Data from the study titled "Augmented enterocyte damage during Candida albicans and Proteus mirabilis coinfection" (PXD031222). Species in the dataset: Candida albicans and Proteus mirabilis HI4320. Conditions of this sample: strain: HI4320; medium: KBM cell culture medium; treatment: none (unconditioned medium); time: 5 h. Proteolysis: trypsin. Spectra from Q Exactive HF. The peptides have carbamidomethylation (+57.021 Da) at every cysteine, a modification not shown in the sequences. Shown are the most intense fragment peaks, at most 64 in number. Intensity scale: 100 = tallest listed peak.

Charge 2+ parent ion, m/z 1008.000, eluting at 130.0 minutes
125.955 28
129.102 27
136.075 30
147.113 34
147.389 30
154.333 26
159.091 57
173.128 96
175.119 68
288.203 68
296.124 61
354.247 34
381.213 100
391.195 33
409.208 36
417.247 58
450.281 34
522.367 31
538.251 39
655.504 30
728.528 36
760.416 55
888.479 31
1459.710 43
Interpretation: EPSLEDLTNQQTEIELR 90%
PTMs: none
Elemental formula: C84H139N23O34
Calculated mass: 2013.9855 Da
Backbone bonds with an ion: 6 of 16
Precursor neutral mass: 2013.985 Da
Ions assigned: y1 175.119 | y2 288.203 | y3 417.247 | y6 760.416 | y7 888.479 | y12 1459.710 | b3-H2O 296.124 | b4-H2O 409.208 | b5-H2O 538.251